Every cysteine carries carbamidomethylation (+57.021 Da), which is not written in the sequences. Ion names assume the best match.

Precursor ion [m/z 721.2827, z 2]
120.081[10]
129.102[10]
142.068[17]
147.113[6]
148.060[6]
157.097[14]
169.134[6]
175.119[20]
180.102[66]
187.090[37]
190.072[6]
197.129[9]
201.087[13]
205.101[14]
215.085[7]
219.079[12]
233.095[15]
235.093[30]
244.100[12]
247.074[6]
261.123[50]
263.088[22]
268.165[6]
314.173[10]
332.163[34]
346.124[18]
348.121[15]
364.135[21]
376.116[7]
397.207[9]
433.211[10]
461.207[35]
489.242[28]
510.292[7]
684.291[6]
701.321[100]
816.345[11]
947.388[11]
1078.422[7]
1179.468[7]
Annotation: y(1) 175.12; y(4) 489.24; y(6) 701.32; y(7) 816.35; y(8) 947.39; y(9) 1078.42; y(10) 1179.47; b(2) 263.09; b(3) 364.14; y(6)-17 684.29; b(3)-18 346.12; a(2) 235.09
Match: MMTMMDPDNAER
Probability: 99%
Modified residues: none; Formula: C55H92N16O21S4; Calculated mass: 1440.5506 Da; Precursor error: +0.2 ppm; Protein: UPF0304 protein PMI1769 (PMI1769, B4EZD7); Precursor neutral mass: 1440.551 Da

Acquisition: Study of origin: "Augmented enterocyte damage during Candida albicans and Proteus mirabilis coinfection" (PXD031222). Organisms in this study: Candida albicans and Proteus mirabilis HI4320. Cleaved with trypsin. Spectra were acquired on Q Exactive HF.